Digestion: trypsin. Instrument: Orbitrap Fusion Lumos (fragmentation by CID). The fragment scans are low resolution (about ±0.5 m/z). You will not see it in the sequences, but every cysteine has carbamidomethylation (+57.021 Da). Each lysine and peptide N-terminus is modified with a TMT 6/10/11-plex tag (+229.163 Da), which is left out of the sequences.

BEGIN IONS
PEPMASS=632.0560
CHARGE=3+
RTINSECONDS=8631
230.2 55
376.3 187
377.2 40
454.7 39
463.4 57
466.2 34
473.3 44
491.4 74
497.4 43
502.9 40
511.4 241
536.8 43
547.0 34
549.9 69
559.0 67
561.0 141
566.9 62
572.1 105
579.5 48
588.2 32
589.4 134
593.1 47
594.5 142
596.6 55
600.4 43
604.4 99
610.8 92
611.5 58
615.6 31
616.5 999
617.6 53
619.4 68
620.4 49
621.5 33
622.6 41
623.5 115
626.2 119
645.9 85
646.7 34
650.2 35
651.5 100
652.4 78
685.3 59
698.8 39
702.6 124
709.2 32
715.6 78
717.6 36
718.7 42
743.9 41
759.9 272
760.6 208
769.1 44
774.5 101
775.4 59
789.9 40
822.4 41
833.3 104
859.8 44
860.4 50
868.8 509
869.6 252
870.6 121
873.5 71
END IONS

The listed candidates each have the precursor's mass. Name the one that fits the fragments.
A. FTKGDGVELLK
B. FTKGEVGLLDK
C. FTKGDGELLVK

It's B: FTKGEVGLLDK. Matching the b and y ions to the spectrum gives 5 for A, 13 for B and 5 for C.

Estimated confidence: 99%
Peak assignments: y1 at 376.3, y2 at 491.4, y3 at 604.4, y5 at 774.5, y6 at 873.5, b5++ at 511.4, b6++ at 561.0, b7++ at 589.4, b8++ at 645.9, b9++ at 702.6, b10++ or y10++ at 759.9, precursor-H2O+++ at 626.2, y5 M+1 at 775.4